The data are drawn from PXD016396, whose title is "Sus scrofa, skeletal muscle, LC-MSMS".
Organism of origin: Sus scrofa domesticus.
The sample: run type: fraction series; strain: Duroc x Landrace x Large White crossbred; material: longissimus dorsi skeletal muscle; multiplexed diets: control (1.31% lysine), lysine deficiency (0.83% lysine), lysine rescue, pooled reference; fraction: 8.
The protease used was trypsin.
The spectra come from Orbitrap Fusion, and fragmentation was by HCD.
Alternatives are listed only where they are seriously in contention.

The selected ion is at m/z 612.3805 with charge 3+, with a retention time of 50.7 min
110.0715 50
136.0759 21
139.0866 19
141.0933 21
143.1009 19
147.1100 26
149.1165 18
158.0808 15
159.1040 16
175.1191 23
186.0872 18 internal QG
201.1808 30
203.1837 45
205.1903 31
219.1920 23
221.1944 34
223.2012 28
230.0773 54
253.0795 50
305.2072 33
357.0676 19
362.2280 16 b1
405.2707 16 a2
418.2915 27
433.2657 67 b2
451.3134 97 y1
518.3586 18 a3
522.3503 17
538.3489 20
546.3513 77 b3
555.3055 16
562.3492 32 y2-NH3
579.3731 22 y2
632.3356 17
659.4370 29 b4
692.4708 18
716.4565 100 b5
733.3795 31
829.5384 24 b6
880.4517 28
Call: (+304.21)-GAILGIQGEIQK(+304.21) (prob. 0.99)
Formula: C68[13C]14H143N21[15N]2O23 | Calculated monoisotopic mass: 1834.1138 Da | Precursor error: +3.2 ppm | Share of listed intensity explained: 41% | Measured neutral mass: 1834.120 Da